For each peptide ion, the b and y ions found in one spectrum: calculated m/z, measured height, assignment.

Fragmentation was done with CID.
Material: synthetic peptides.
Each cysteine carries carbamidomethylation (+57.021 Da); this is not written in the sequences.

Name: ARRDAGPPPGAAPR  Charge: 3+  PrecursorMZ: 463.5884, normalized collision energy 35
175.119,8 [y1+]
192.627,13 [b3++]
228.146,3 [b2+]
250.140,81 [b4++]
272.172,11 [y2+]
284.664,10 [y6++]
285.659,8 [b5++]
314.170,24 [b6++]
333.190,31 [y7++]
343.209,4 [y3+]
362.696,24 [b7++]
381.716,26 [y8++]
384.247,2 [b3+]
410.227,4 [y9++]
411.222,37 [b8++]
414.246,7 [y4+]
445.746,26 [y10++]
471.267,14 [y5+]
488.260,15 [b10++]
499.274,5 [b4+]
503.259,2 [y11++]
523.778,43 [b11++]
559.297,53 [b12++]
568.320,100 [y6+]
570.311,17 [b5+]
581.310,20 [y12++]
607.823,19 [b13++]
627.332,5 [b6+]
659.360,2 [y13++]
665.373,69 [y7+]
762.426,15 [y8+]
819.447,5 [y9+]
890.484,36 [y10+]
1005.511,1 [y11+]

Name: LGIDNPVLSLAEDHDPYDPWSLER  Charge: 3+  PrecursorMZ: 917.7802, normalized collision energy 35
394.208,1 [y6++]
399.224,4 [b4+]
504.278,2 [y4+]
513.267,5 [b5+]
533.254,2 [y8++]
581.780,2 [y9++]
610.320,2 [b6+]
639.293,1 [y10++]
690.357,3 [y5+]
707.823,4 [y11++]
709.388,6 [b7+]
737.880,3 [b14++]
765.336,4 [y12++]
787.410,36 [y6+]
795.394,12 [b15++]
822.472,4 [b8+]
829.858,8 [y13++]
843.920,7 [b16++]
865.376,13 [y14++]
902.437,6 [y7+]
909.504,5 [b9+]
965.434,34 [y16++]
982.965,21 [b18++]
1022.588,22 [b10+]
1031.492,2 [b19++]
1065.500,4 [y8+]
1071.510,9 [y18++]
1093.625,2 [b11+]
1120.037,100 [y19++]
1162.553,20 [y9+]
1168.047,3 [b21++]
1177.058,38 [y20++]
1222.668,2 [b12+]
1224.589,2 [b22++]
1234.572,52 [y21++]
1277.580,3 [y10+]
1291.114,7 [y22++]
1319.625,11 [y23++]
1337.695,1 [b13+]
1414.639,1 [y11+]
1589.781,2 [b15+]

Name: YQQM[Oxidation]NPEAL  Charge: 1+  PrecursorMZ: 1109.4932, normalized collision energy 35
420.188,3 [b3+]
429.234,5 [y4+]
543.277,5 [y5+]
567.223,7 [b4+]
681.266,37 [b5+]
690.313,6 [y6+]
778.319,3 [b6+]
818.371,14 [y7+]
907.361,25 [b7+]
946.430,2 [y8+]
978.399,100 [b8+]

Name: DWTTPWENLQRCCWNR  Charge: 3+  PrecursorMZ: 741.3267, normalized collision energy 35
302.114,9 [b2+]
403.161,3 [b3+]
476.205,3 [y6++]
504.209,2 [b4+]
540.235,2 [y7++]
635.272,22 [y4+]
653.798,2 [y9++]
714.339,2 [b11++]
718.320,4 [y10++]
811.359,2 [y11++]
859.886,100 [y12++]
910.409,40 [y13++]
960.933,56 [y14++]

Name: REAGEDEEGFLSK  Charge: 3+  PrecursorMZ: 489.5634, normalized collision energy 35
147.113,2 [y1+]
234.145,21 [y2+]
272.130,3 [b5++]
276.163,1 [y5++]
286.151,3 [b2+]
329.643,9 [b6++]
340.684,8 [y6++]
347.229,13 [y3+]
357.188,5 [b3+]
394.164,37 [b7++]
405.206,8 [y7++]
414.210,5 [b4+]
458.686,100 [b8++]
462.719,13 [y8++]
494.297,6 [y4+]
543.252,26 [b5+]
551.319,73 [y5+]
560.731,22 [b10++]
591.270,1 [y11++]
617.273,27 [b11++]
658.279,14 [b6+]
660.789,16 [b12++]
680.361,36 [y6+]
787.322,11 [b7+]
809.404,5 [y7+]
924.431,2 [y8+]